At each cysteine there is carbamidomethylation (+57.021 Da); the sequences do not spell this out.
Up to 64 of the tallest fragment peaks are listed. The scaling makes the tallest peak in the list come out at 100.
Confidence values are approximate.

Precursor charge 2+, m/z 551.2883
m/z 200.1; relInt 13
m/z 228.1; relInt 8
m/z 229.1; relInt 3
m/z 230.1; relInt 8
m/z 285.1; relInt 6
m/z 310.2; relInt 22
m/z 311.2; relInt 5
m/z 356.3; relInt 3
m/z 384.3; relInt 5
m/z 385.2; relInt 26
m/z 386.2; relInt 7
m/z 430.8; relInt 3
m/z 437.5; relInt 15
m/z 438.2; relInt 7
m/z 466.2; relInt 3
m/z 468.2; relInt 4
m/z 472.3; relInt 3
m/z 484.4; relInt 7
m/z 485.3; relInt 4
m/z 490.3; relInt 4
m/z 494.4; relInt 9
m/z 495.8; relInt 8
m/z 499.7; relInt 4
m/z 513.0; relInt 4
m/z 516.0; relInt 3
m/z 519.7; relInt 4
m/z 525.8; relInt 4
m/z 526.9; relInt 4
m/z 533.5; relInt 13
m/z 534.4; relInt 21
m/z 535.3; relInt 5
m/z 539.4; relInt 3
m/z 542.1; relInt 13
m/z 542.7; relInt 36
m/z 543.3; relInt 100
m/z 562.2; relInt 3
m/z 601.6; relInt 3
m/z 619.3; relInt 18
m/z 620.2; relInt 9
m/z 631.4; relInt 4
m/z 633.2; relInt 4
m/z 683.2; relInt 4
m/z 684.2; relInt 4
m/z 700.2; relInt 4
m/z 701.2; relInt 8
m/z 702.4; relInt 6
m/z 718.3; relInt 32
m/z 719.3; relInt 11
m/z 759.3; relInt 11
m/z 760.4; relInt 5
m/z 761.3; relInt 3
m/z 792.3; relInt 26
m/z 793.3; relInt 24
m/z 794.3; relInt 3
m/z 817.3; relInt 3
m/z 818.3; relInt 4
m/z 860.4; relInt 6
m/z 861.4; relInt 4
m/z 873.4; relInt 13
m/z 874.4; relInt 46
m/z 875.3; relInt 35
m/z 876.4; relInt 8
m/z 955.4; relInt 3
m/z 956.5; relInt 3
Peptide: NIGVVGHDYK (secure)
Formula: C49H76N14O15 | Calculated mass: 1100.5615 Da | Mass error: +0.5 ppm | Cleavages seen: 8 of 9 | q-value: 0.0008 | Taxon: Ceratopteris richardii
Explained peaks: a2 200.1; b2 228.1; b3 285.1; y2 310.2; a4 356.3; b4 384.3; b5-NH3 466.2; y9²⁺ 494.4; p-H2O²⁺ 542.7; y4 562.2; y5 619.3; y5 13C 620.2; y6-H2O 700.2; y6 718.3; y6 13C 719.3; b8 792.3; y7 817.3; y8 874.4; b9 955.4

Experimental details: The sample was taken from Ceratopteris richardii. Sample conditions: run type: fraction series; material: frond extract; extract: native extract, size exclusion chromatography. Protease used: trypsin. Measured on Orbitrap Fusion. Low-resolution MS/MS; allow 0.5 m/z on fragment masses.